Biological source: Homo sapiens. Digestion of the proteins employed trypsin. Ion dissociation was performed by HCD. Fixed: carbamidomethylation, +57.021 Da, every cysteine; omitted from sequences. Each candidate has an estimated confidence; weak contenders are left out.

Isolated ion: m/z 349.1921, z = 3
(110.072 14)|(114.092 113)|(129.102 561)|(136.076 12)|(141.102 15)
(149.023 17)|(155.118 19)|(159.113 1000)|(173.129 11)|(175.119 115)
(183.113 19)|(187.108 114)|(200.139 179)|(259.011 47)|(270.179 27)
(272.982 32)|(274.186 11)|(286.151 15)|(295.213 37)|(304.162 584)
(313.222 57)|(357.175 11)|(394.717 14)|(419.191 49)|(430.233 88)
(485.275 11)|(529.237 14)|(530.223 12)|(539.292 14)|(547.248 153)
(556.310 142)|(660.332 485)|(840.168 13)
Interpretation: SVAKLQDER, 0.99
PTMs: none
Molecular formula: C43H76N14O16
Theoretical neutral mass: 1044.5564 Da
Intensity explained: 72%
Cleavages seen: 7 of 8
Stretches of unproven order: S1-V2
Annotated peaks: 159.113 is a2, 175.119 is y1, 187.108 is b2, 200.139 is internal AK, 286.151 is y2-H2O, 304.162 is y2, 313.222 is internal AKL, 357.175 is internal LQD, 394.717 is y6 2+, 419.191 is y3, 430.233 is y7 2+, 485.275 is internal KLQD, 529.237 is y4-H2O, 530.223 is y4-NH3, 547.248 is y4, 660.332 is y5